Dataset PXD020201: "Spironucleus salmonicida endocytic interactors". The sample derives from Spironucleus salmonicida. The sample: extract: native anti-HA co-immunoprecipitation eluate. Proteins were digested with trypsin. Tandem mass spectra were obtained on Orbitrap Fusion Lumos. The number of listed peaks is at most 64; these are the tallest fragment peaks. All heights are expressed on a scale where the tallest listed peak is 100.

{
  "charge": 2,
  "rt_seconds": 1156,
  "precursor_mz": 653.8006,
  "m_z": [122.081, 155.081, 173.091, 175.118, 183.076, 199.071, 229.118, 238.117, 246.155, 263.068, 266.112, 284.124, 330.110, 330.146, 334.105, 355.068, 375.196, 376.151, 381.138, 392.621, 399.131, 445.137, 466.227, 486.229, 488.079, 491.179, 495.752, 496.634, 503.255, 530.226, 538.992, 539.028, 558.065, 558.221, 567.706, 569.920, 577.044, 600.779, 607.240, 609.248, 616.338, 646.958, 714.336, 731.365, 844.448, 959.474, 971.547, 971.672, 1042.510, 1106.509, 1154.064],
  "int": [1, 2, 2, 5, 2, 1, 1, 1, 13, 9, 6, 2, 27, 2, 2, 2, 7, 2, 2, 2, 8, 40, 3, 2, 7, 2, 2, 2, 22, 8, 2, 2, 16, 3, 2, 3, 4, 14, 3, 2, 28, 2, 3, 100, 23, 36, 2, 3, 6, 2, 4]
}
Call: EAM(ox)DIDIQEAR
Match confidence: confident, 99%
PTMs: oxidation on M3; Chemical formula: C52H87N15O22S; Theoretical neutral mass: 1305.5871 Da; Error: -0.3 ppm; Matched intensity: 76%; Cleavages seen: 9 of 10; Source protein: Kelch repeat-containing protein (SS50377_14569, V6LLP4); Location: 532-542; Organism: Spironucleus salmonicida; Precursor neutral mass: 1305.587 Da; Order not shown by the fragments: E1-A2
Peak assignments:
173.091,a2
175.118,y1
183.076,b2-H2O
229.118,int DI
246.155,y2
263.068,int M(ox)D
284.124,b3-CH4SO
330.110,b3-H2O
334.105,int AM(ox)D
375.196,y3
376.151,int M(ox)DI
445.137,b4-H2O
486.229,y4-NH3
491.179,int M(ox)DID
503.255,y4
558.221,b5-H2O
616.338,y5
714.336,y6-NH3
731.365,y6
844.448,y7
959.474,y8
1042.510,y9-CH4SO
1106.509,y9